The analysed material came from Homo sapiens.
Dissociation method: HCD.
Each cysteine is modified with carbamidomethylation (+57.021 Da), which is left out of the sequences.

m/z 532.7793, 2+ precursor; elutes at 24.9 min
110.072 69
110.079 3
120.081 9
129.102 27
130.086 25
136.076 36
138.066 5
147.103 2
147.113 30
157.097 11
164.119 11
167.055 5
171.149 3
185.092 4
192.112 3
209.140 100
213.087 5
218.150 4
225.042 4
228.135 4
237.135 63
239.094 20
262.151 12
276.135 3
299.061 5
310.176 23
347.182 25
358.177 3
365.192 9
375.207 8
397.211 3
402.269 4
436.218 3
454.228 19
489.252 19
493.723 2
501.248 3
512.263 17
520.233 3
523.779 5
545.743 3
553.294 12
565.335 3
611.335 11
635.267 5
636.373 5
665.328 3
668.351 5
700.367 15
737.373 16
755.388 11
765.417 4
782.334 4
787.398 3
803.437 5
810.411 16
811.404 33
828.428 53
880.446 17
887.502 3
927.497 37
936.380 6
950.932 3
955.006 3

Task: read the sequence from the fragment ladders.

With m/z 532.7793 and charge 2+, the precursor has a neutral mass of 1063.544 Da.

From the C-terminus, the y series, with water plus one proton (19.018) as its origin:
y1 147.113: +128.095 = K
y2 310.176: +163.063 = Y
y3 397.211: +87.035 = S
y4 454.228: +57.017 = G
y5 553.294: +99.066 = V
y6 700.367: +147.073 = F
y7 828.428: +128.061 = Q
y8 927.497: +99.069 = V
Going from the last y ion to the whole peptide (MH+): 137.05 = H

b fragments, read from the N-terminus, starting with one proton (1.007):
b2 237.135: +236.128 = a gap, perhaps H + V
b3 365.192: +128.057 = Q
b4 512.263: +147.071 = F
b5 611.335: +99.072 = V
b6 668.351: +57.016 = G
b7 755.388: +87.037 = S
Step from the final b ion to the whole peptide (MH+ - H2O): 291.15 = a gap, perhaps K + Y

The match is the peptide HVQFVGSYK. Its calculated mass is 1063.545 Da.

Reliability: 0.99
Fragment ions: imm H (110.07) | imm F (120.08) | y1-H2O (129.10) | y1-NH3 (130.09) | imm Y (136.08) | y1 (147.11) | internal VG (157.10) | a2 (209.14) | internal VQ (228.14) | b2 (237.14) | internal QF (276.14) | y2 (310.18) | b3-H2O (347.18) | b3 (365.19) | y3 (397.21) | y4-H2O (436.22) | y4 (454.23) | b4 (512.26) | prec-H2O(2+) (523.78) | y5 (553.29) | b5 (611.34) | b6 (668.35) | y6 (700.37) | b7-H2O (737.37) | b7 (755.39) | y7-H2O (810.41) | y7-NH3 (811.40) | y7 (828.43) | y8 (927.50)